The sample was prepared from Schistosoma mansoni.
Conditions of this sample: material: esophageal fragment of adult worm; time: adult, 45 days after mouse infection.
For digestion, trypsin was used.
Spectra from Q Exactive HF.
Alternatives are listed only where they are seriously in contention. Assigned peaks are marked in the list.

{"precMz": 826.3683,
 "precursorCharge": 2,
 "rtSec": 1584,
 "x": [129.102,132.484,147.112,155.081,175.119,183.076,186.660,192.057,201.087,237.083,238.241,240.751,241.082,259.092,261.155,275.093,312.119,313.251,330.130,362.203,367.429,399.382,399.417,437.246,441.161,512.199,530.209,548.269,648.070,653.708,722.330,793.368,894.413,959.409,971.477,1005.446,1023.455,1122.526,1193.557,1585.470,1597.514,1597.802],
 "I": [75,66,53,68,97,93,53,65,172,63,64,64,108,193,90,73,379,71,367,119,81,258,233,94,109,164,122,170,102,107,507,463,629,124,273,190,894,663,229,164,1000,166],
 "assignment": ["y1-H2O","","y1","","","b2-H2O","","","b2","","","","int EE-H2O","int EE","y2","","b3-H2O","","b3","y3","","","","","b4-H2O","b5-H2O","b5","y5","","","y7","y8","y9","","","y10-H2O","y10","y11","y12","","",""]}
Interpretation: EAEEAVETASSGETNK
Probability correct: 0.99
Not ruled out: none
Molecular formula: C65H106N18O32 | Calculated monoisotopic mass: 1650.7221 Da | Share of listed intensity explained: 64% | Bond coverage: 12 of 15 | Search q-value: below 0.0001 | Protein: 26S proteasome non-ATPase regulatory subunit 1 (A0A5K4FCI3) | Position in protein: 335-350 | Protein's organism: Schistosoma mansoni | Measured neutral mass: 1650.722 Da